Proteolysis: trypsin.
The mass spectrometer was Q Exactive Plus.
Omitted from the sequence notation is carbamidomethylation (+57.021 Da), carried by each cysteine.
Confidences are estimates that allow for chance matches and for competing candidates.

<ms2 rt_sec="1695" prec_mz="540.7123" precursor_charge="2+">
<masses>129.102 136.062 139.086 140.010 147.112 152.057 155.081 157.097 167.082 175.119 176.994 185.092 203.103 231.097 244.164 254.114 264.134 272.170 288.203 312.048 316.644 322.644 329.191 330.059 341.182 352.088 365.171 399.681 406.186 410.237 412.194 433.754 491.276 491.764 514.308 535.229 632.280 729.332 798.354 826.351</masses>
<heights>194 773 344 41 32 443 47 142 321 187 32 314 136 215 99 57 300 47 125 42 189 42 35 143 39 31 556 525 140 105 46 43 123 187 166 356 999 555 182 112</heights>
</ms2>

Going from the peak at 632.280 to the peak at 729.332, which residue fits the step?
Here the gap is 97.052, a match for proline (P) with its residue mass of 97.053.

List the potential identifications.
1. SPS[+79.9663]PPEACR	0.98

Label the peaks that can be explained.
632.280 = y5, 365.171 = y6^2, 729.332 = y6, 399.681 = y7-H3PO4^2, 535.229 = y4, 167.082 = b2-H2O, 185.092 = b2, 316.644 = y5^2, 175.119 = y1, 798.354 = y7-H3PO4, 157.097 = a2, 406.186 = y3, 254.114 = b3-H3PO4, 352.088 = b3

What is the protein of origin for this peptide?
Interferon regulatory factor 8 (IRF8, Q02556), residues 162 to 170.

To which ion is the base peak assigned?
The peak at m/z 632.280 is assigned to y5, which represents the last 5 residues (PEACR), charge 1+.

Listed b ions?
b2 and b3.